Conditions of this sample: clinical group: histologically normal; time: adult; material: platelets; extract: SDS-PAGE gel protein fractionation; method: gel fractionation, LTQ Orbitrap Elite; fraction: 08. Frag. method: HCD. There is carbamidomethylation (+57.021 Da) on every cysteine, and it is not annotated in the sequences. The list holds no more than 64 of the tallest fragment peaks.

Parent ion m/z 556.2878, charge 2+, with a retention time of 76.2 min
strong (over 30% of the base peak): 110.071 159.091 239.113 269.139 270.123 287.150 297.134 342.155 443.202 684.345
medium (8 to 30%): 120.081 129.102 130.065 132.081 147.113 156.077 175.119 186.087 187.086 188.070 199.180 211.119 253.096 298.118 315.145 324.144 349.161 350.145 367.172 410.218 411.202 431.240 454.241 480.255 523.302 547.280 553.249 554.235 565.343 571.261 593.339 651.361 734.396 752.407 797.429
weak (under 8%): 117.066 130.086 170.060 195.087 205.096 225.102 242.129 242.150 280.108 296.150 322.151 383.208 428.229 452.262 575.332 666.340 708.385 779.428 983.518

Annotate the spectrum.
y1	205.10
y2	342.16
y3	443.20
y4	571.26
y5	684.35
y6	797.43
b2	315.15
b3	428.23
b7^2	454.24
y1-H2O	187.09
y2-H2O	324.14
y4-H2O	553.25
y4-NH3	554.24
y5-H2O	666.34
b2-H2O	297.13
b2-NH3	298.12
b3-H2O	410.22
b3-NH3	411.20
b4-H2O	523.30
b5-H2O	651.36
b6-H2O	752.41
a2	287.15
precursor-H2O^2	547.28
TH-CO internal	211.12
TH internal	239.11
LQ internal	242.15
QTH-H2O internal	349.16
QTH internal	367.17
LQTH internal	480.26
imm H	110.07
imm W	159.09

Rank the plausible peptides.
{"QWLLQTHW": "very high, 99%"}

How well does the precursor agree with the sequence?
Theory gives m/z 556.2878; the error is then 0.0 ppm.

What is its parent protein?
Fermitin family homolog 3 (FERMT3, Q86UX7), residues 71 to 78.